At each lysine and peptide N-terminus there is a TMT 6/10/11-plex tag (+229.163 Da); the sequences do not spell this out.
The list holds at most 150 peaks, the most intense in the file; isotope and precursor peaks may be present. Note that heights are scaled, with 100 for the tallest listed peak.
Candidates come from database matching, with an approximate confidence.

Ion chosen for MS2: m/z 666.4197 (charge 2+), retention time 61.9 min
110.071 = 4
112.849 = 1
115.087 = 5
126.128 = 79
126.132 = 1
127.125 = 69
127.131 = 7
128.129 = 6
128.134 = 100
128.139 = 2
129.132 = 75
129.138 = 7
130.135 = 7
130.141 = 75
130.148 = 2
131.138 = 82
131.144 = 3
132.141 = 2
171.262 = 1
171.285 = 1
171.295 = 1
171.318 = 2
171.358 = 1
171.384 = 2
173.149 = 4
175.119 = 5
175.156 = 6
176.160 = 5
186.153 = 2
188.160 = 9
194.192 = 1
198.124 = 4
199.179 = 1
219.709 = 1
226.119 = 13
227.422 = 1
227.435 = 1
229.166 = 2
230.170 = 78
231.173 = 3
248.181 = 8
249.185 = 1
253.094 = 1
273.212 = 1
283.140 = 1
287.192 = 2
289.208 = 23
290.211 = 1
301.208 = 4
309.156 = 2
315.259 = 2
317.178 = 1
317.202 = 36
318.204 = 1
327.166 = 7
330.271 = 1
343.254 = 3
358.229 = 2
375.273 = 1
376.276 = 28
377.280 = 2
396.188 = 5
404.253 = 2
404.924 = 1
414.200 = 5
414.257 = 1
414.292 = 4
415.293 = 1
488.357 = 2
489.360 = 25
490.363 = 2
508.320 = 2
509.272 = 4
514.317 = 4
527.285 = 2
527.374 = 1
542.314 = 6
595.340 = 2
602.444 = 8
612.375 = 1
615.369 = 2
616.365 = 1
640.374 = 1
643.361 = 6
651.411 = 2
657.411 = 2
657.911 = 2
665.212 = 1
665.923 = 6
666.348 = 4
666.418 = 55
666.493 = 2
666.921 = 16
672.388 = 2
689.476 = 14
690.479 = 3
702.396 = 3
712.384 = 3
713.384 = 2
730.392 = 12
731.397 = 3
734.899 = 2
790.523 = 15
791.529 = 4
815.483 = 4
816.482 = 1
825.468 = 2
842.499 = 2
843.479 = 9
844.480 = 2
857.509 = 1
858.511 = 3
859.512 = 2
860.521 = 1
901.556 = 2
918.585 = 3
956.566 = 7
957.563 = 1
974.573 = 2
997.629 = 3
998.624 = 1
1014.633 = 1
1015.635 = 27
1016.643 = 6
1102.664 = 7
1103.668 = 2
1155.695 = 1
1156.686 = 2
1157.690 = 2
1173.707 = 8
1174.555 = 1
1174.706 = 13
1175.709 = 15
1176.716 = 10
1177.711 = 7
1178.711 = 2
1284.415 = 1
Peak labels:
126.128: reporter ion
126.132: reporter ion
127.125: reporter ion
127.131: reporter ion
128.129: reporter ion
128.134: reporter ion
128.139: reporter ion
129.132: reporter ion
129.138: reporter ion
130.135: reporter ion
130.141: reporter ion
130.148: reporter ion
131.138: reporter ion
131.144: reporter ion
132.141: reporter ion iso1
198.124: int PQ-CO
226.119: int PQ
230.170: cleaved tag
231.173: cleaved tag iso1
289.208: a1
290.211: a1 iso1
309.156: int PQT-H2O
317.202: b1
318.204: b1 iso1
327.166: int PQT
376.276: y1
377.280: y1 iso1
414.200: int PQTS
414.257: b2
489.360: y2
490.363: y2 iso1
508.320: y7^2+
514.317: a3
527.285: int PQTSI
542.314: b3
602.444: y3
615.369: a4
643.361: b4
657.411: p-H2O^2+
657.911: p-H2O^2+ iso1
666.418: p^2+
666.921: p^2+ iso1
689.476: y4
690.479: y4 iso1
702.396: a5
712.384: b5-H2O
713.384: b5-H2O iso1
730.392: b5
731.397: b5 iso1
790.523: y5
791.529: y5 iso1
815.483: a6
816.482: a6 iso1
825.468: b6-H2O
843.479: b6
844.480: b6 iso1
901.556: y6-NH3
918.585: y6
956.566: b7
957.563: b7 iso1
997.629: y7-H2O
998.624: y7-H2O iso1
1015.635: y7
1016.643: y7 iso1
Peptide matches:
1) SPQTSILK (near certain, 99%)
Mods: only the fixed ones; Calculated monoisotopic mass: 1330.8226 Da; Backbone bonds with an ion: 7 of 7; Source protein: RING finger protein 214 (RNF214, Q8ND24); Position in protein: 154-161; Protein's organism: Homo sapiens; Observed mass: 1330.825 Da

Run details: The sample was sourced from Homo sapiens. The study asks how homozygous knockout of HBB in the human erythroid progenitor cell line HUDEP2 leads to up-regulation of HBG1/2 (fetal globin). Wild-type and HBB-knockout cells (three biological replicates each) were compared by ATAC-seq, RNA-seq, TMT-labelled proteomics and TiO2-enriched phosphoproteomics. Sample details: strain: HUDEP2; material: cells; mixed conditions: wild type and HBB knockout. Digestion protease: trypsin. Acquisition: HCD on LTQ Orbitrap.